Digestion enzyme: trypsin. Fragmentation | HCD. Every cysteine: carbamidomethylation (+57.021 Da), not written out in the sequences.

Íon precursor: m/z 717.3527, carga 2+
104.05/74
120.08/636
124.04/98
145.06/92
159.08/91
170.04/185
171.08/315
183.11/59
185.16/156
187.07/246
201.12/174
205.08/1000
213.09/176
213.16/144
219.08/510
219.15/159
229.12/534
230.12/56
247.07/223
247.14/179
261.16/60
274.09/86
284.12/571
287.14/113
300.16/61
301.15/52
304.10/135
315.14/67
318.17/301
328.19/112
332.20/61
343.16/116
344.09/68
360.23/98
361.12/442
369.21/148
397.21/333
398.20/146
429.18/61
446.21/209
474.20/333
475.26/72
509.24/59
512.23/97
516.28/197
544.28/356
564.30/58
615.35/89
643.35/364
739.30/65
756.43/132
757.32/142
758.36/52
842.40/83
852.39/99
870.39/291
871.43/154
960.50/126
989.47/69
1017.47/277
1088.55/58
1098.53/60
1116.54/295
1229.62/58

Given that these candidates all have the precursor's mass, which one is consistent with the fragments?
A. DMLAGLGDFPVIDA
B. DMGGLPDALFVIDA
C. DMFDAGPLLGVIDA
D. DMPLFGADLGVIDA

B, which is DMGGLPDALFVIDA. Matched b and y fragment ions: 6 for A, 13 for B, 6 for C and 6 for D.

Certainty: confident
Fragment annotation: imm. M = 104.05 | imm. F = 120.08 | int VI-CO = 185.16 | y2-H2O = 187.07 | int ID-CO = 201.12 | y2 = 205.08 | int PD = 213.09 | int VI = 213.16 | a2 = 219.08 | int FV-CO = 219.15 | int ID = 229.12 | b2 = 247.07 | int FV = 247.14 | int LF = 261.16 | int PDA = 284.12 | y3-H2O = 300.16 | b3 = 304.10 | y3 = 318.17 | int VID = 328.19 | int ALF = 332.20 | int LFV = 360.23 | b4 = 361.12 | int LPDA = 397.21 | a5 = 446.21 | b5 = 474.20 | int PDALF = 544.28 | y5 = 564.30 | int PDALFV = 643.35 | b8-H2O = 739.30 | b8 = 757.32 | b9-H2O = 852.39 | b9 = 870.39 | y9 = 960.50 | a10 = 989.47 | b10 = 1017.47 | a11 = 1088.55 | b11-H2O = 1098.53 | b11 = 1116.54 | b12 = 1229.62